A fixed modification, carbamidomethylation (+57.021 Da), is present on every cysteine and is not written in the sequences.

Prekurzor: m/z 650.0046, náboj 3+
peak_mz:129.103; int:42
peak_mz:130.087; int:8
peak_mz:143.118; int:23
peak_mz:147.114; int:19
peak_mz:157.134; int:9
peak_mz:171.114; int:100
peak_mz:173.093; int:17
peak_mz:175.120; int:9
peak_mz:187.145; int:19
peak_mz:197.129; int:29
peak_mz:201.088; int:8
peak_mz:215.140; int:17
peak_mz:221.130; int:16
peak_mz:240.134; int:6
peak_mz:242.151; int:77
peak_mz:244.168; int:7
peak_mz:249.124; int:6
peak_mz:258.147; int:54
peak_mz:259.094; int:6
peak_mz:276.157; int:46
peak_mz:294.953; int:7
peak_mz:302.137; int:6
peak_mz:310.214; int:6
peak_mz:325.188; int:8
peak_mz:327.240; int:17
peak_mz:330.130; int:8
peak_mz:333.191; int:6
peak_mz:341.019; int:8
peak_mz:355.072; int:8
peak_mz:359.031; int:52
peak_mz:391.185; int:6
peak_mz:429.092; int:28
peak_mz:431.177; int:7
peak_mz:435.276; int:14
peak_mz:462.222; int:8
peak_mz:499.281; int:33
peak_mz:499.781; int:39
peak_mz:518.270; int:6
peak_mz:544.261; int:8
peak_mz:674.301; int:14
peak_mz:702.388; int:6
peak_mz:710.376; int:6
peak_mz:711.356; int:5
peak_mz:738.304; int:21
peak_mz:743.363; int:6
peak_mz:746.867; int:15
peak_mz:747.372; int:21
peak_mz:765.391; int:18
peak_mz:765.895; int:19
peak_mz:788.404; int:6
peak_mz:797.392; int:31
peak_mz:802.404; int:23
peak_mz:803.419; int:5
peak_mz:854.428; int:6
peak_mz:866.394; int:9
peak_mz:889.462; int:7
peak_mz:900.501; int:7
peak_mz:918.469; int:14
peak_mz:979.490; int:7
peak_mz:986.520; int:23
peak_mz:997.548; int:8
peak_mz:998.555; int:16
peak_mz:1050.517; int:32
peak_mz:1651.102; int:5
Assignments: 147.114 is y1 +K, 276.157 is y2 +E, 391.185 is y3 +D, 462.222 is y4 +A, 738.304 is y6 +M[Oxidation]E, 866.394 is y7 +K, 979.490 is y8 +L, 1050.517 is y9 +A, 711.356 is y12^2+ +EEI, 746.867 is y13^2+ +A, 797.392 is y14^2+ +T, 889.462 is y16^2+ +AL, 171.114 is b2 +LG, 242.151 is b3 +A, 129.103 is y1-H2O, 130.087 is y1-NH3, 258.147 is y2-H2O, 674.301 is y6-CH4SO, 802.404 is y7-CH4SO, 986.520 is y9-CH4SO, 765.391 is y14-CH4SO^2+, 143.118 is a2, 173.093 is int TA, 187.145 is int LT-CO, 197.129 is int LT-H2O, 201.088 is int AE, 215.140 is int LT, 259.094 is int EE, 302.137 is int TAE, 330.130 is int AEE, 431.177 is int TAEE, 518.270 is int LKM[Oxidation]E, 747.372 is y13^2+ 13C, 765.895 is y14-CH4SO^2+ 13C
Match: LGALTAEEIALKM[Oxidation]EADEK
Certainty: 99%
Chemical formula: C83H142N20O31S | Theoretical neutral mass: 1946.9871 Da | Precursor error: +2.5 ppm | Bonds covered: 13 of 17 | Protein match: KRR1 small subunit processome component homolog (KRR1, Q13601)

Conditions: The sample derives from Homo sapiens. Digested with trypsin. Fragmented by HCD.